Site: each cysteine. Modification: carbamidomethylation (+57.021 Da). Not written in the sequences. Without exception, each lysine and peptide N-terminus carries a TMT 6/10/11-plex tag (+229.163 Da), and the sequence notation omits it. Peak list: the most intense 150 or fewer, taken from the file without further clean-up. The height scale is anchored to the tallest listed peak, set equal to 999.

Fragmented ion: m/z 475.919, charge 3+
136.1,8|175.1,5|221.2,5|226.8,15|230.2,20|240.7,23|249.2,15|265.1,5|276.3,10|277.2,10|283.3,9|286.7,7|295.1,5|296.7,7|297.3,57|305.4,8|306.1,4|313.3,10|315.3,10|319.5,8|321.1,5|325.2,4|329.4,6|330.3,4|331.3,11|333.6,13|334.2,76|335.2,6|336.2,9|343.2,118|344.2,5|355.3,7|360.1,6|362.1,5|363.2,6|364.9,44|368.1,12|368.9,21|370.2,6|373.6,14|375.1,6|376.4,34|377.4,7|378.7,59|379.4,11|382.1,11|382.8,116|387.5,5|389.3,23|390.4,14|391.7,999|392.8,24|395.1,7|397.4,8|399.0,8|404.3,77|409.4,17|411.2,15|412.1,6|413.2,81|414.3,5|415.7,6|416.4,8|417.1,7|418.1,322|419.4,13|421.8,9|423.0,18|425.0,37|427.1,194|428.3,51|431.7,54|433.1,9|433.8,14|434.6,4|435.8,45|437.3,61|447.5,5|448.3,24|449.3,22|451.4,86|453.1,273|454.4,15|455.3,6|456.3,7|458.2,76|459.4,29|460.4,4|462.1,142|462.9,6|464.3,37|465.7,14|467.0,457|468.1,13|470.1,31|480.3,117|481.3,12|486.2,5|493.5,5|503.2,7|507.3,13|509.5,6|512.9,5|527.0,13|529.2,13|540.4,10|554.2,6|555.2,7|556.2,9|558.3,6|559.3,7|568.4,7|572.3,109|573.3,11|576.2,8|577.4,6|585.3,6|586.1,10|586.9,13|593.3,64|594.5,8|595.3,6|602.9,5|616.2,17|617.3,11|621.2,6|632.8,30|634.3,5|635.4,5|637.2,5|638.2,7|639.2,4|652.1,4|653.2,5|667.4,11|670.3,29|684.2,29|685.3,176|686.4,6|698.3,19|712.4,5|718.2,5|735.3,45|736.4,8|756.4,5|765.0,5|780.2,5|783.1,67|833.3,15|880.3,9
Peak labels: b5-H2O^2+ or b5-NH3^2+ (427.1), b1 (343.2), b2 (480.3), y5-H3PO4 (572.3), y4-H3PO4 (458.2), b3 (593.3), b4^2+ (378.7), b3^2+ (297.3), b5^2+ (435.8), y6-H3PO4 (735.3), y4-H3PO4 isotope (459.4), y5 (670.3), y3 (389.3), b2^2+ (240.7), b2 isotope (481.3), y5-H3PO4 isotope (573.3), b3 isotope (594.5), y6-H3PO4 isotope (736.4)
Putative IDs:
1) LHLYNS(+79.97)LTR, probability 98%
Modifications: phosphorylation on S6 | Molecular formula: C58[13C]4H102N16[15N]O19P | Monoisotopic mass: 1424.7380 Da | Bond coverage: 6 of 8 | Source protein: Cysteine--tRNA ligase, cytoplasmic (CARS1, P49589) | Position in protein: 29-37 | Protein's organism: Homo sapiens | Precursor neutral mass: 1424.735 Da | Order taken from the database: L7-R9

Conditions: Sample from Homo sapiens. Recorded for this sample: strain: HEK293T; material: cells; extract: phosphopeptide enrichment (Fe-NTA); fraction: 6. The protease here was trypsin. Note that the data were acquired on Orbitrap Fusion Lumos with CID fragmentation. Fragments were measured at unit resolution, so match them within 0.5 m/z.